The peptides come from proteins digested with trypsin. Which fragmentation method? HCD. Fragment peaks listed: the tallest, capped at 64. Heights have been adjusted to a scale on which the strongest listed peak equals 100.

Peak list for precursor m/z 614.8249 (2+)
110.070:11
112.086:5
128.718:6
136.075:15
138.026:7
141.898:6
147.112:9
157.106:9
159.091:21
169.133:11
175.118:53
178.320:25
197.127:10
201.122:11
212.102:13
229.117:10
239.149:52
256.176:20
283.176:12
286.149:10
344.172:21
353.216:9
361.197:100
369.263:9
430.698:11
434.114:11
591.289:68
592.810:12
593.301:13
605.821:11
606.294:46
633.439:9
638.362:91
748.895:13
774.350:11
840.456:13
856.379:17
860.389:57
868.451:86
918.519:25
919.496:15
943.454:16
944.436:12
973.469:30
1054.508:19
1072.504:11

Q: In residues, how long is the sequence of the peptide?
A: 10 residues.

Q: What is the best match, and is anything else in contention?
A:
* VRLPGDTEWR (0.99)

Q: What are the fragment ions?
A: immonium R-NH3 = 112.09, y1-H2O = 157.11, immonium W = 159.09, y1 = 175.12, b2-NH3 = 239.15, b2 = 256.18, y2-NH3 = 344.17, y2 = 361.20, b3 = 369.26, y7^2 = 430.70, y4 = 591.29, prec-H2O^2 = 605.82, b6 = 638.36, a8 = 840.46, y7 = 860.39, b8 = 868.45, y8 = 973.47

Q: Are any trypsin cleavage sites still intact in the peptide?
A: Missed cleavage count: 1; located after R2.

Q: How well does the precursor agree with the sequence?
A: The theoretical m/z is 614.8253, which gives an error of -0.6 ppm.